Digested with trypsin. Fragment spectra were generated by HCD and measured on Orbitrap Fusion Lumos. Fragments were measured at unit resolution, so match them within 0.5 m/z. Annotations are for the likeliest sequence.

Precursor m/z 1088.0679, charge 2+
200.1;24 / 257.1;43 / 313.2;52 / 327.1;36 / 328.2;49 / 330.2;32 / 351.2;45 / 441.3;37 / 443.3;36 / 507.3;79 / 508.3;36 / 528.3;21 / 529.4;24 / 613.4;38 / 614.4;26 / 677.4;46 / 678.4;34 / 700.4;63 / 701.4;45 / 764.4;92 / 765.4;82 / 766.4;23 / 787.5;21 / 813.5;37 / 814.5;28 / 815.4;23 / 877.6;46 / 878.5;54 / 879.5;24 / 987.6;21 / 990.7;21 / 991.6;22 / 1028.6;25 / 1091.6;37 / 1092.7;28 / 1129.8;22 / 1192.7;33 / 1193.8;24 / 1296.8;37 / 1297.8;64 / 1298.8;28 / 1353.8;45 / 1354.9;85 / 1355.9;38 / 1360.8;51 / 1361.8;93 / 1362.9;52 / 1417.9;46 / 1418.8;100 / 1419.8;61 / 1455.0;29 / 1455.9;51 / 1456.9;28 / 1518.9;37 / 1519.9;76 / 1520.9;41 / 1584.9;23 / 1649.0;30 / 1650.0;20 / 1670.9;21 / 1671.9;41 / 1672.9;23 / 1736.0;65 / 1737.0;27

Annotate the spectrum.
  351.2 y3
  507.3 y5
  677.4 y7
  764.4 y8
  877.6 y9
  990.7 y10
  1091.6 y11
  1192.7 y12
  1360.8 y14
  1417.9 y15
  1518.9 y16
  313.2 b3
  441.3 b4
  528.3 b5
  815.4 b8
  787.5 a8
  508.3 y5 M+1
  1092.7 y11 M+1
  1193.8 y12 M+1

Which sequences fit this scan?
IAQQSETGPATTIISGLGVGM(ox)K
Confidence: 99%

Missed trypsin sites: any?
Missed sites: 0.

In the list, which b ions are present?
b3, b4, b5 and b8.

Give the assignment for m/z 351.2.
The peak at m/z 351.2 is y3: the last 3 residues (GMK), charge 1+.